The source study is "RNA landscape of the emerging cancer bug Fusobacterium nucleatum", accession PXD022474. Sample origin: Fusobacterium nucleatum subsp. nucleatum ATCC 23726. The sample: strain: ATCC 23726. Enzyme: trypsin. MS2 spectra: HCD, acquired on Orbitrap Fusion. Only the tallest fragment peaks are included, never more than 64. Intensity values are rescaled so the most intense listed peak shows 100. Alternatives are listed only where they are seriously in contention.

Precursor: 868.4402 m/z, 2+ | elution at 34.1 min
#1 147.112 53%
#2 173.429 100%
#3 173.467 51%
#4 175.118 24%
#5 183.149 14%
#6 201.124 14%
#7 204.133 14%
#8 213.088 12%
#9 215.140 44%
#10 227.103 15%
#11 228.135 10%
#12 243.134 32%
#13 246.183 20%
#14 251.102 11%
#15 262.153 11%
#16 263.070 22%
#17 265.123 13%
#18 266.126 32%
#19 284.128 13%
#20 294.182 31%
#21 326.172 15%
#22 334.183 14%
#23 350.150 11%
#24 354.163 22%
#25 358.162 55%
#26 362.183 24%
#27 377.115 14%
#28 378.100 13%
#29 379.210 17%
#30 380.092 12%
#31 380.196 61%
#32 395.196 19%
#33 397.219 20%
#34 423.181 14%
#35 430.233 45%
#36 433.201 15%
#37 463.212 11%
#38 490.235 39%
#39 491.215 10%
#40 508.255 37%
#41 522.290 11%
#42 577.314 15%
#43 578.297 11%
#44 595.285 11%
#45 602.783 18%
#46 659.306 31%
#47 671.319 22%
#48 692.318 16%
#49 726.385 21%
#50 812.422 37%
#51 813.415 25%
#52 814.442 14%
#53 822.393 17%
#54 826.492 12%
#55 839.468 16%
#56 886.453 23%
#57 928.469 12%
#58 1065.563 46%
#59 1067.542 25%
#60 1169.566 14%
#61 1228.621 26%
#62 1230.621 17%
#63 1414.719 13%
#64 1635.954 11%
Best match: ELHQYPELGFDLFK (near certain, 99%)
Mods: none; Formula: C83H118N18O23; Error: +2.4 ppm; Share of listed intensity explained: 35%; Backbone bonds with an ion: 9 of 13; Neutral mass: 1734.866 Da
What each peak is: y1 = 147.112 | a2 = 215.140 | b2 = 243.134 | y2 = 294.182 | b3-H2O = 362.183 | internal-LHQ = 379.210 | b3 = 380.196 | b4-H2O = 490.235 | b4-NH3 = 491.215 | b4 = 508.255 | y4 = 522.290 | internal-PELGFD = 659.306 | b5 = 671.319 | y6 = 726.385 | y7 = 839.468 | y9 = 1065.563 | y10 = 1228.621